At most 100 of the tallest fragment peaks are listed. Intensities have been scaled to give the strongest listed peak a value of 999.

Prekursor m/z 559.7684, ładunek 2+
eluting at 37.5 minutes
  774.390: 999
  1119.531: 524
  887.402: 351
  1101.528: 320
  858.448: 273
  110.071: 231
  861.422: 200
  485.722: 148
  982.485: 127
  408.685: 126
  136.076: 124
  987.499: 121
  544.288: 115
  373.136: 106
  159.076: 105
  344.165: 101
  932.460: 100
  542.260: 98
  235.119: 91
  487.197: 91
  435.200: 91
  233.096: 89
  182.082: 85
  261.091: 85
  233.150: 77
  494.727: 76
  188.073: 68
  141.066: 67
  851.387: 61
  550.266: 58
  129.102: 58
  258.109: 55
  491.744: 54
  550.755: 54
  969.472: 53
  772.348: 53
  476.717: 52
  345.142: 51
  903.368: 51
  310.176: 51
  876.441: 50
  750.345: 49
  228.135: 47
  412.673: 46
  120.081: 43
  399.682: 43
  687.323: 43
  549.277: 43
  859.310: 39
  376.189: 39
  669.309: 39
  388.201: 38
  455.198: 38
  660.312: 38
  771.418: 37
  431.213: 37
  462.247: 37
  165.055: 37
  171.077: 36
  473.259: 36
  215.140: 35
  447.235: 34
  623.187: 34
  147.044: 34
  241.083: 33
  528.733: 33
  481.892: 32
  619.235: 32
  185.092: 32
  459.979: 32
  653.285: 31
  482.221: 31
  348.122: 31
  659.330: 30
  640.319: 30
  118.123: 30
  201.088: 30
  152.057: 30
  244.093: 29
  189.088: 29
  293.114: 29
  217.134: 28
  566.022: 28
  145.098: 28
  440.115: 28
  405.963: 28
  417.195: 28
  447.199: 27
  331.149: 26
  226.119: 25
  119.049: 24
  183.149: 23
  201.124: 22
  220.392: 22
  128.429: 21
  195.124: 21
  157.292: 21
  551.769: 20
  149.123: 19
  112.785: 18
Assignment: MESINPHKY (prob. 0.99)
Mods: none
Chemical formula: C49H75N13O15S
Monoisotopic mass: 1117.5226 Da
Precursor error: -0.3 ppm
Share of listed intensity explained: 18%
Bonds covered: 7 of 8
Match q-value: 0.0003
Protein match: Elongator complex protein 1 (ELP1, O95163)
Neutral mass: 1117.522 Da
Order not shown by the fragments: I4-N5
Peak assignments:
- 110.071: imm(H)
- 136.076: imm(Y)
- 182.082: y1
- 233.096: a2
- 261.091: b2
- 310.176: y2
- 348.122: b3
- 447.235: y3
- 544.288: y4
- 771.418: y6
- 858.448: y7
- 969.472: y8-H2O
- 987.499: y8

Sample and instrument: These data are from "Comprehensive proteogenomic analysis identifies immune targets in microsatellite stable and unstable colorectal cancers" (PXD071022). Organism: Homo sapiens. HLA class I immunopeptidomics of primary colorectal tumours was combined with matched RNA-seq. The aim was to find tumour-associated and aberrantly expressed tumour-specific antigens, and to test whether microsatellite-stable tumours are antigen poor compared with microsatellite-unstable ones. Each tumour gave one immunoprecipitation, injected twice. The sample: material: primary tumor tissue (rectum); clinical group: rectum adenocarcinoma; extract: HLA class I peptides (W6/32 immunoprecipitation). No protease was added before measurement. The experiment used Orbitrap Ascend as its mass spectrometer.